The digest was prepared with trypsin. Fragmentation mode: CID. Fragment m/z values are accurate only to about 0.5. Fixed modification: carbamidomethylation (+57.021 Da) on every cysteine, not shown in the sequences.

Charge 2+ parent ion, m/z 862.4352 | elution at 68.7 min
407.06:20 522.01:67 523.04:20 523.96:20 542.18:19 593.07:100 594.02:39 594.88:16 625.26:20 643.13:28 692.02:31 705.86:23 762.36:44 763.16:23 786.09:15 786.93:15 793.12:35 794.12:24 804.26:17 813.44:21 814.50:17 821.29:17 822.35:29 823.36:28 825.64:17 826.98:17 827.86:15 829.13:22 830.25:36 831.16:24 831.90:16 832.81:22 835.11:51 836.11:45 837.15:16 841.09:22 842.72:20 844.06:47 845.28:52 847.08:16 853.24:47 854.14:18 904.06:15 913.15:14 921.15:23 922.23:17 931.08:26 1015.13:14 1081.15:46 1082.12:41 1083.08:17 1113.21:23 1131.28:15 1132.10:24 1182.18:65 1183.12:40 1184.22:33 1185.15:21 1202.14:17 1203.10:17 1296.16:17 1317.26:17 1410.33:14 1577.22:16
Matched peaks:
407.06 y3 +M[+15.9949]IK
522.01 y4 +D
593.07 y5 +A
692.02 y6 +V
793.12 y7 +T
921.15 y8 +Q
1081.15 y9 +C
1182.18 y10 +T
1410.33 y12 +DL
705.86 y12++
762.36 y13++ +L
542.18 b5
643.13 b6 +T
931.08 b8 +CQ
1131.28 b10 +TV
1202.14 b11 +A
1317.26 b12 +D
625.26 b6-H2O
913.15 b8-H2O
1015.13 b9-NH3
1113.21 b10-H2O
853.24 precursor-H2O++
523.04 y4 isotope
594.02 y5 isotope
922.23 y8 isotope
1183.12 y10 isotope
Plausible peptides:
1. SLLDLTCQTVADM[+15.9949]IK: high
Modifications: oxidation on M13
Molecular formula: C72H126N18O26S2
Monoisotopic mass: 1722.8532 Da
Precursor mass error: +1.5 ppm
Precursor neutral mass: 1722.856 Da
Stretches of unproven order: S1-L2, D4-L5, M13-K15